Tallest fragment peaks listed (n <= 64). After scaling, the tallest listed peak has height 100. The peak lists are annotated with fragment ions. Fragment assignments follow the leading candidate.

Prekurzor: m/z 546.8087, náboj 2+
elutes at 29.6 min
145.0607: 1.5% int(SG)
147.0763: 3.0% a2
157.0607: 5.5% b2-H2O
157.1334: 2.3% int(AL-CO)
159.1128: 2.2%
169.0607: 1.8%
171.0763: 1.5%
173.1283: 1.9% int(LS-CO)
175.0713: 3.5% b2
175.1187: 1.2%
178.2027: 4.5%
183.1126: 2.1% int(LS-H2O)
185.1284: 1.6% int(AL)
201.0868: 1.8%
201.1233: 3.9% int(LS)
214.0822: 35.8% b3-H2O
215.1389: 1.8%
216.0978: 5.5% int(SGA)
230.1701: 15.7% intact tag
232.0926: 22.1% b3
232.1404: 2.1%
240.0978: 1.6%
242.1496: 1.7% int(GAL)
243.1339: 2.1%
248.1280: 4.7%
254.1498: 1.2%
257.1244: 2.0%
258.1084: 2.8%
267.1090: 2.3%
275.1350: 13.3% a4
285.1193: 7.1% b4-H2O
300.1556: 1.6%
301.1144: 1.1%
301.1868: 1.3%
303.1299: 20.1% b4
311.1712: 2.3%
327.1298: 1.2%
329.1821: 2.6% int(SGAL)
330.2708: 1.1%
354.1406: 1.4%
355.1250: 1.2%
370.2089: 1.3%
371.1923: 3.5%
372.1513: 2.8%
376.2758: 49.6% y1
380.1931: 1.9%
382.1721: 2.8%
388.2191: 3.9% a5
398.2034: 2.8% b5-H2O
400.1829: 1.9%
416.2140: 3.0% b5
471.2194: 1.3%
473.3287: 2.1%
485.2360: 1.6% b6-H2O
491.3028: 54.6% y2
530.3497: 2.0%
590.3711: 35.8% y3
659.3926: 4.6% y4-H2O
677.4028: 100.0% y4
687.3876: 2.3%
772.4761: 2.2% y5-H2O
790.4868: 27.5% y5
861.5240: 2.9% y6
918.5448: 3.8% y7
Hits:
  SSGALSVDK[TMT6plex]: 99%
Mods: a TMT 6/10/11-plex tag on K9
Formula: C43[13C]4H82N11[15N]O17
Calculated monoisotopic mass: 1091.6025 Da
Precursor error: +0.3 ppm
Matched intensity: 87%
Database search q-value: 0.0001
From protein: Microtubule-associated protein 4 (Map4, P27546)
Location: 871-879
Protein's organism: Mus musculus
Observed mass: 1091.603 Da
Stretches of unproven order: none

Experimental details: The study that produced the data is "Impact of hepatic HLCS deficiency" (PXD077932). Origin (species): Mus musculus. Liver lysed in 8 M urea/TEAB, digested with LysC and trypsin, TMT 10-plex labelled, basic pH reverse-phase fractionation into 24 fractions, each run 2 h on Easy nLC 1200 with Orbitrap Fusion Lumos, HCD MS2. Conditions of this sample: run type: fraction series; material: liver; genotype: Hlcs floxed; time: 24 h fasted; tmt mix: eGFP-injected control and iCre-injected Hlcs liver knockout; fraction: 11. Protein cleavage by trypsin. Mass spectrometer Orbitrap Fusion Lumos, fragmentation HCD.